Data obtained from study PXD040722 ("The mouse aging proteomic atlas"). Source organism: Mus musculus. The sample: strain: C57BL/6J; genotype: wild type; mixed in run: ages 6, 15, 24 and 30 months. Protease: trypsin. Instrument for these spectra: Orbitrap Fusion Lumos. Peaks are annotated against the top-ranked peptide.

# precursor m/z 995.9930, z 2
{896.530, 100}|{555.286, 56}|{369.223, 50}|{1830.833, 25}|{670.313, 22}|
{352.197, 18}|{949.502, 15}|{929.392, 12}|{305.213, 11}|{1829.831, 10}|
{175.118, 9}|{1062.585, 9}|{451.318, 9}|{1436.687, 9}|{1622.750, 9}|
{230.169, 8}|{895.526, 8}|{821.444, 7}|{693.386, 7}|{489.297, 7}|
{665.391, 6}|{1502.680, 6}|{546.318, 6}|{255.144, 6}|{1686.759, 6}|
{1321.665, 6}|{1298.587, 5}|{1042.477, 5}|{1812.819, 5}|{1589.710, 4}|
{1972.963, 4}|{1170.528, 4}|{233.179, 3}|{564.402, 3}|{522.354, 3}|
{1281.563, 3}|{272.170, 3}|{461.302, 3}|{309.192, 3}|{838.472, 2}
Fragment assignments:
175.118: y(1) +R
272.170: y(2) +P
369.223: y(3) +P
555.286: y(5) +GE
670.313: y(6) +D
929.392: y(9) +GSD
1042.477: y(10) +I
1170.528: y(11) +Q
1298.587: y(12) +Q
1502.680: y(14) +GF
1589.710: y(15) +S
489.297: b(2) +(+304.21)-PS
546.318: b(3) +G
693.386: b(4) +F
821.444: b(5) +Q
949.502: b(6) +Q
1062.585: b(7) +I
1321.665: b(10) +GSD
1436.687: b(11) +D
1622.750: b(13) +GE
255.144: y(2)-NH3
352.197: y(3)-NH3
1281.563: y(12)-NH3
461.302: a(2)
665.391: a(4)
305.213: whole tag
Sequences that fit:
1) (+304.21)-PSGFQQIGSDDGEPPR (99%)
Precursor mass error: -0.1 ppm
Cleavages seen: 12 of 15
Organism: Mus musculus
Observed mass: 1989.971 Da